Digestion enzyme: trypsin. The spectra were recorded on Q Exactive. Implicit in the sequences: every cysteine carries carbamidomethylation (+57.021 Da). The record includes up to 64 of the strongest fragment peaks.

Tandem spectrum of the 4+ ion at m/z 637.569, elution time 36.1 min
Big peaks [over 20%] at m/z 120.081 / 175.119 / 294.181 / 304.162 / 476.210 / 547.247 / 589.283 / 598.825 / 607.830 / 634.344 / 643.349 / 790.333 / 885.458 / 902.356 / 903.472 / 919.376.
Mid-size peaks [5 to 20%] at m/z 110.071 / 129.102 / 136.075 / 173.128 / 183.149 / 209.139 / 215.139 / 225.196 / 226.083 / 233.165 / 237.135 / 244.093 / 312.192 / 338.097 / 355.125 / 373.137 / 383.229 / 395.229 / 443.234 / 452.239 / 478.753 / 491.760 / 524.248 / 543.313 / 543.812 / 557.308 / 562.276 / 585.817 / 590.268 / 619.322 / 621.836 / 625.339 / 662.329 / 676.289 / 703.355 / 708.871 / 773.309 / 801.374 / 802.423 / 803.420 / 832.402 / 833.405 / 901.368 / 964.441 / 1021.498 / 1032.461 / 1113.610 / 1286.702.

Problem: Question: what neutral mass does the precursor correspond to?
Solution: It is 2546.247 Da, since (m/z − 1.00728) × 4 gives that value.

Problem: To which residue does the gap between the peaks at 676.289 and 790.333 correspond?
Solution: Between the peaks lies a gap of 114.044, matching asparagine (N), for which the residue mass is 114.043.

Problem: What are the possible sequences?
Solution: SLDHHIVTPLTAMVIENEAGDER - very strong

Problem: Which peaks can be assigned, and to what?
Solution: 175.119 -> y1, 304.162 -> y2, 476.210 -> y4, 547.247 -> y5, 676.289 -> y6, 790.333 -> y7, 919.376 -> y8, 1032.461 -> y9, 590.268 -> b5, 703.355 -> b6, 802.423 -> b7, 903.472 -> b8, 452.239 -> b8++, 1113.610 -> b10, 557.308 -> b10++, 607.830 -> b11++, 643.349 -> b12++, 708.871 -> b13++, 773.309 -> y7-NH3, 901.368 -> y8-H2O, 902.356 -> y8-NH3, 885.458 -> b8-H2O, 443.234 -> b8-H2O++, 491.760 -> b9-H2O++, 598.825 -> b11-H2O++, 634.344 -> b12-H2O++, 173.128 -> a2, 562.276 -> a5, 215.139 -> internal LT, 226.083 -> internal EN-H2O, 244.093 -> internal EN, 294.181 -> internal TPL-H2O, 312.192 -> internal TPL, 355.125 -> internal ENE-H2O, 373.137 -> internal ENE, 383.229 -> internal PLTA, 110.071 -> Imm-H, 803.420 -> b7 iso1

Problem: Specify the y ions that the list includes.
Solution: y1, y2, y4, y5, y6, y7, y8 and y9.

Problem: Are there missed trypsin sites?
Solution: It has none.